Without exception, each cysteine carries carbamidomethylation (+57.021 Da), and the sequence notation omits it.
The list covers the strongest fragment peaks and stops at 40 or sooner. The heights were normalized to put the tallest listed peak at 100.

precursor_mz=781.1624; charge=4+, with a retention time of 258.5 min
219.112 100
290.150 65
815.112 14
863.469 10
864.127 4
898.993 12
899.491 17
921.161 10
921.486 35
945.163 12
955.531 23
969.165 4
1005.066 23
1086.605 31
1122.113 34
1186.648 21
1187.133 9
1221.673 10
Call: FAAAGDFAQAYVIAHEIGHHVQTLLGVSAK (fair) / FAAAGDFAQAYVIAHEVGHHVQTLLGISAK (speculative)
More than one sequence is compatible with the scan.
Measured neutral mass: 3120.620 Da
Assignments (first sequence):
b(2) 219.112
b(3) 290.150
y(16)²⁺ 863.469
y(17)²⁺ 898.993
y(17)²⁺ isotope 899.491
y(26)³⁺ 921.161
y(18)²⁺ 955.531
y(19)²⁺ 1005.066
y(20)²⁺ 1086.605
y(21)²⁺ 1122.113
y(23)²⁺ 1221.673

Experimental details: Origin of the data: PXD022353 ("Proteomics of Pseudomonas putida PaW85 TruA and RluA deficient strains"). The sample originates from Pseudomonas putida KT2440. Sample details: strain: PaW85 (KT2440 isogenic); material: whole cells; genotype: truA deletion; medium: M9 glucose + casamino acids; time: mid-log phase. The digestion used trypsin. Which instrument? LTQ Orbitrap XL.